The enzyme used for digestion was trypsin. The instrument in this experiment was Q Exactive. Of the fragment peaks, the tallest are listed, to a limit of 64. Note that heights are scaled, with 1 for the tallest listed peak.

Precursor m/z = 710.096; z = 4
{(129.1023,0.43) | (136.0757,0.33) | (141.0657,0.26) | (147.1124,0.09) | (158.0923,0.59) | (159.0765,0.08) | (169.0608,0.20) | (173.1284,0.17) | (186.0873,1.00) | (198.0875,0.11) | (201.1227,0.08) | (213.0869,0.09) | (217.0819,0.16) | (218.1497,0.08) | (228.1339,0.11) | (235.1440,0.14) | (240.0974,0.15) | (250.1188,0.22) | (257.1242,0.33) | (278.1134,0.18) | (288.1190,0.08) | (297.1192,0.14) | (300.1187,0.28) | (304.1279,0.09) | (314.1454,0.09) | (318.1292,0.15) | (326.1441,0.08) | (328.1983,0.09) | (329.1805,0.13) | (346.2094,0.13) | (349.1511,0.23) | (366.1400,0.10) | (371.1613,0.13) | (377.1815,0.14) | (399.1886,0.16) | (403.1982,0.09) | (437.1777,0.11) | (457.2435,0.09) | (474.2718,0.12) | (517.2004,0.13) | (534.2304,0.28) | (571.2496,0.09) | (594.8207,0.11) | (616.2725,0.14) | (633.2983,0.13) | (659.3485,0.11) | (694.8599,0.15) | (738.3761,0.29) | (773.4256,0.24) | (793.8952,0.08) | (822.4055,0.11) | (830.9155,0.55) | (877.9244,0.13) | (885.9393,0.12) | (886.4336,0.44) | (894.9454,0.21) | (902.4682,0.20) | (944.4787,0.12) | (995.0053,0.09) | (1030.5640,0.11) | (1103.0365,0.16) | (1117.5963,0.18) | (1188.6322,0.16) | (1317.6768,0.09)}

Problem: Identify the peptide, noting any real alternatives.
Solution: NAANYVSETVQGQSAEASKEGNKQQAK
Probability correct: 0.99
Next best: none

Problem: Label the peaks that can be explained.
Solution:
mz,ion
129.1023,y1-18
136.0757,imm. Y
141.0657,internal SA-18
147.1124,y1
158.0923,a2
159.0765,internal SA
169.0608,b2-17
186.0873,b2
201.1227,y2-17
217.0819,internal SE
218.1497,y2
228.1339,internal VQ
240.0974,b3-17
250.1188,internal NY-28
257.1242,b3
278.1134,internal NY
288.1190,internal SAE
300.1187,internal SET-18
314.1454,internal QGQ
318.1292,internal SET
328.1983,y3-18
329.1805,y3-17
346.2094,y3
349.1511,internal ANY
377.1815,internal NYV
457.2435,y4-17
474.2718,y4
517.2004,b5-17
534.2304,b5
594.8207,y11^2
616.2725,b6-17
633.2983,b6
694.8599,y13^2
738.3761,y14^2
773.4256,y7
793.8952,y15-17^2
822.4055,y16-17^2
830.9155,y16^2
885.9393,y17-18^2
886.4336,y17-17^2
894.9454,y17^2
902.4682,y8
944.4787,y18^2
995.0053,y19^2
1030.5640,y9
1103.0365,y21^2
1117.5963,y10
1188.6322,y11
1317.6768,y12